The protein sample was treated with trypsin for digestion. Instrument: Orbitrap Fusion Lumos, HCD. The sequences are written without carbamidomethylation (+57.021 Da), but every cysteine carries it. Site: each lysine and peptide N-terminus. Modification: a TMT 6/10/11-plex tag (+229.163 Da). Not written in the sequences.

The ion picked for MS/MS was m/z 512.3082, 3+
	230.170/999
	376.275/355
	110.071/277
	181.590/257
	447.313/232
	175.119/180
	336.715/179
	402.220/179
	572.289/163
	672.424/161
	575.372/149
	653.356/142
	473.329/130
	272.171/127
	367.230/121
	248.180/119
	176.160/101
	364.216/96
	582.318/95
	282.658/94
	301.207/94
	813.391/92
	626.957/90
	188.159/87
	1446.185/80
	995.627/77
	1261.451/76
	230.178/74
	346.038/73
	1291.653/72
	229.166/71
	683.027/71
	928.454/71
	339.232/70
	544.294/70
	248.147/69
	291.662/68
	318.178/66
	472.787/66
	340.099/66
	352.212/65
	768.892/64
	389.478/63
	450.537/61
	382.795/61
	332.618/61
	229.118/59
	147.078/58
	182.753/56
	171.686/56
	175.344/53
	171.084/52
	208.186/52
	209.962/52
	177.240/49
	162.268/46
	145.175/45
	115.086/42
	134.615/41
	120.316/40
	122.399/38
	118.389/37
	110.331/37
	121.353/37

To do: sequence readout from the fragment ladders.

The 3+ precursor at m/z 512.3082 corresponds to a neutral mass of 1533.903 Da.

y series read C-terminus first; origin at water plus a proton (19.018):
y1 376.275: +357.257 = K(+229.16)
y2 447.313: +71.038 = A
y3 575.372: +128.059 = Q
y4 672.424: +97.052 = P
What remains between the final y ion and the whole peptide (MH+)? 862.49 = an unresolved gap

From a start of one proton (1.007), the b ions read from the N-terminal end:
b1 367.230: +366.223 = H with the terminal +229.16
b3 582.318: +215.088 = a gap, perhaps N + T, or Q + S
b4 653.356: +71.038 = A

Joining the ladders at b 653.356 and y 672.424: 210.14 = a gap, perhaps L/I + P

Result: H[215.088]A[210.14]PQAK, incomplete where a mass is shown.

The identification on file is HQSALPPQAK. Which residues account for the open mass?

QS accounts for the 215.088 gap (calc. 215.091).
LP accounts for the 210.14 gap (calc. 210.137).
Whole peptide: calculated 1533.903 Da, measured 1533.903.

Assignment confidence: secure, 99%
Marked peaks: 110.07: H immonium | 230.17: intact tag | 248.15: b2++ | 282.66: b3-H2O++ | 291.66: b3++ | 318.18: b4-H2O++ | 336.72: y4++ | 339.23: a1 | 367.23: b1 | 376.28: y1 | 447.31: y2 | 575.37: y3 | 582.32: b3 | 653.36: b4 | 672.42: y4